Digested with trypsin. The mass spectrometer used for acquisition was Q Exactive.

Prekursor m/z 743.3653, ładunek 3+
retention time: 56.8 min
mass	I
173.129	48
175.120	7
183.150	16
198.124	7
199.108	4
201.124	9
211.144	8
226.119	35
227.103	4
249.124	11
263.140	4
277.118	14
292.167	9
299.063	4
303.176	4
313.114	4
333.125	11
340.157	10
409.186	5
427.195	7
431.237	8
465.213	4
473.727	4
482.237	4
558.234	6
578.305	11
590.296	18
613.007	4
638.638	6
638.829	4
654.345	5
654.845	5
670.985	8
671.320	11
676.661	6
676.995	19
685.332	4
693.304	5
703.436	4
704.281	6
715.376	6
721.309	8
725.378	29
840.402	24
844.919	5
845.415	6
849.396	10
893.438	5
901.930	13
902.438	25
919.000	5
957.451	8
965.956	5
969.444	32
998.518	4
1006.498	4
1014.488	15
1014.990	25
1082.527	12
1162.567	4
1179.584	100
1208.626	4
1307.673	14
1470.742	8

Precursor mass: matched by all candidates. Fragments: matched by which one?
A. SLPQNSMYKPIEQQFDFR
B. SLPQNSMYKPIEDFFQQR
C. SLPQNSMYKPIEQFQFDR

It's B: SLPQNSMYKPIEDFFQQR.

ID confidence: confident
Interpreted peaks: a2 (173.129), y1 (175.120), int(LP-CO) (183.150), int(PQ-CO) (198.124), b2 (201.124), int(LP) (211.144), int(PQ) (226.119), int(YK) (292.167), y2 (303.176), int(NSM) (333.125), int(PQNS) (427.195), y3 (431.237), int(PQNSM) (558.234), y4 (578.305), y9 2+ (590.296), y10 2+ (654.345), y10 2+ isotope (654.845), y16 3+ (676.661), y5 (725.378), y6 (840.402), y13 2+ (844.919), y13 2+ isotope (845.415), y14 2+ (901.930), y14 2+ isotope (902.438), y15-NH3 2+ (957.451), y15 2+ (965.956), y7 (969.444), y16 2+ (1014.488), y16 2+ isotope (1014.990), y8 (1082.527), y9-NH3 (1162.567), y9 (1179.584), y10 (1307.673), y11 (1470.742)